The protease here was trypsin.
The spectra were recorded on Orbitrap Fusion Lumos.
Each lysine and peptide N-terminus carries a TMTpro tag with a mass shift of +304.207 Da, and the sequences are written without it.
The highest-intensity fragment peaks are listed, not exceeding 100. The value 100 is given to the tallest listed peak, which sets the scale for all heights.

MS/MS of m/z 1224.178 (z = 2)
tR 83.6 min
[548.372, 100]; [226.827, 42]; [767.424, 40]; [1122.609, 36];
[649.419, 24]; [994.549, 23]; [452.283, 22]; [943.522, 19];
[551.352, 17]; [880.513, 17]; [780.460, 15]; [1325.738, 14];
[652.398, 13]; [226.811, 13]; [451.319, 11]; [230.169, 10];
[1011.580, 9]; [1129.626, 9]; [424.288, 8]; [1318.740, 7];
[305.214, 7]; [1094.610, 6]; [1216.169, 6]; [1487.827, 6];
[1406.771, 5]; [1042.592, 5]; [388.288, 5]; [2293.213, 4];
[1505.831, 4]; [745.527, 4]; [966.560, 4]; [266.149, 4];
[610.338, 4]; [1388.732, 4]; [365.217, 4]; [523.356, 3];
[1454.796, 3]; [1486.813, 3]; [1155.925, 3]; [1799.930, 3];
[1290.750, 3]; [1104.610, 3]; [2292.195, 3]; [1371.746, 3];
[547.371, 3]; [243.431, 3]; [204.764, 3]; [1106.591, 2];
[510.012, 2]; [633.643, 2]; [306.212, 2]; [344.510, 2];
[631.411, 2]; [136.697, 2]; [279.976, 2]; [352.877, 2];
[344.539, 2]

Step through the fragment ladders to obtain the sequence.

The neutral mass is 2446.341 Da for the 2+ precursor at m/z 1224.178.

y series (read from the C-terminus; start 19.018, water plus a proton):
y1 451.319: +432.301 = K(+304.21)
y2 548.372: +97.053 = P
y3 649.419: +101.047 = T
y4 780.460: +131.041 = M
y5 943.522: +163.062 = Y
y6 1042.592: +99.070 = V
y7 1129.626: +87.034 = S
y9 1325.738: +196.112 = perhaps P + V (order unknown)
Interval from the last y ion to the full peptide (MH+): 1121.61 = a gap of unknown composition

b series, N-terminal residue first, counted from a proton (1.007):
b1 452.283: +451.276 = F with the terminal +304.21
b2 551.352: +99.069 = V
b3 652.398: +101.046 = T
b4 767.424: +115.026 = D
b5 880.513: +113.089 = L/I
b6 994.549: +114.036 = N
b7 1122.609: +128.060 = Q
b9 1318.740: +196.131 = perhaps P + V (order unknown)

From these steps alone: FVTDLNQ[196.131 Da]SVYMTPK. Read L as L or I.

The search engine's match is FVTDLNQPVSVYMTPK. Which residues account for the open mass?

The gap of 196.131 is PV, calculated 196.121.
The whole peptide comes to 2446.343 Da, against 2446.341 measured.

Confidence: 0.99
Marked peaks: cleaved tag (305.21), a1 (424.29), y1 (451.32), b1 (452.28), a2 (523.36), y2 (548.37), b2 (551.35), y3-H2O (631.41), y3 (649.42), b3 (652.40), b4 (767.42), y4 (780.46), b5 (880.51), y5 (943.52), a6 (966.56), b6 (994.55), y6 (1042.59), a7 (1094.61), b7 (1122.61), y7 (1129.63), b9 (1318.74), y9 (1325.74), b10-NH3 (1388.73), b11-H2O (1486.81), b11-H2O M+1 (1487.83)